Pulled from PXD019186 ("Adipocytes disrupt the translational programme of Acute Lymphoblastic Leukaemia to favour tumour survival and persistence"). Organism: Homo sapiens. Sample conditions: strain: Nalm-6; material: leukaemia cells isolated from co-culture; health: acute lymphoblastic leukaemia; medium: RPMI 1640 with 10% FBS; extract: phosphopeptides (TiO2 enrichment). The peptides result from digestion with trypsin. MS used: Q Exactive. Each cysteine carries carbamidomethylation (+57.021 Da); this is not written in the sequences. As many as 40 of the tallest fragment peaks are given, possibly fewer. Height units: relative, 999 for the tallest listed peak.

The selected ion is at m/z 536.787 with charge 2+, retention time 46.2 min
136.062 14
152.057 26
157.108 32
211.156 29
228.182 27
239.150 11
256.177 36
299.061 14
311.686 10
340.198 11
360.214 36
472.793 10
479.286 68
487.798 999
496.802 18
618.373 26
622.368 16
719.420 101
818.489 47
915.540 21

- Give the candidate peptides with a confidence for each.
  RVPPPALS(ph)R
Certainty: 99%

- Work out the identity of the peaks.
  y(1)-H2O at 157.108; a(2) at 228.182; b(2)-NH3 at 239.150; b(2) at 256.177; y(6)-H3PO4^2 at 311.686; y(7)-H3PO4^2 at 360.214; p-H3PO4^2 at 487.798; b(6) at 618.373; y(6)-H3PO4 at 622.368; y(7)-H3PO4 at 719.420; y(8)-H3PO4 at 818.489

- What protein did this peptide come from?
  Eukaryotic translation initiation factor 3 subunit A (EIF3A, Q14152), residues 1329 to 1337.

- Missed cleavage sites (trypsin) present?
  No cut occurred after R1, so the count is 1.